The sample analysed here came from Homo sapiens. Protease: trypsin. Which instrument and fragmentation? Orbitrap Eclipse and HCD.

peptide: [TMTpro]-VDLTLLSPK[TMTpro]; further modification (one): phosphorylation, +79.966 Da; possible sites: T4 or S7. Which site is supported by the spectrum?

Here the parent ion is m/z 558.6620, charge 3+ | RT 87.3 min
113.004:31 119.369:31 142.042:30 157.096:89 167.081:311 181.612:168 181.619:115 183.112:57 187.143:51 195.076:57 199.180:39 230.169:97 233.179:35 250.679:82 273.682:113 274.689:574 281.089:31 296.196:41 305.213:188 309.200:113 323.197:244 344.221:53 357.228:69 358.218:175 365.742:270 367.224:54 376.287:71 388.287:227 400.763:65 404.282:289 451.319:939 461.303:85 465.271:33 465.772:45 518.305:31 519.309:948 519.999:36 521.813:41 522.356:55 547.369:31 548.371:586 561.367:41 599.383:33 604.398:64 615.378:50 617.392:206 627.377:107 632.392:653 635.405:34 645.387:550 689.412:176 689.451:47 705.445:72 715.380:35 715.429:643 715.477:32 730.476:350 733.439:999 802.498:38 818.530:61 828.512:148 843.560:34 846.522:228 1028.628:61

It is S7, and not T4, that fits b4 at 733.439 and b5 at 846.522. The residue carrying it is S7: [TMTpro]-VDLTLLS[Phospho]PK[TMTpro].

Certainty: firm
Assignments:
y1 +K[TMTpro] 451.319
y2 +P 548.371
y2++ 274.689
b1 +[TMTpro]-V 404.282
b2 +D 519.309
b3 +L 632.392
b4 +T 733.439
b5 +L 846.522
y3-H3PO4 617.392
y3-H3PO4++ 309.200
y4-H3PO4 730.476
y4-H3PO4++ 365.742
y5-H3PO4 843.560
b4-H2O 715.429
b5-H2O 828.512
b7-H3PO4 1028.628
a1 376.287
a3 604.398
a4 705.445
a5 818.530
int. LS[Phospho] 281.089
whole tag 305.213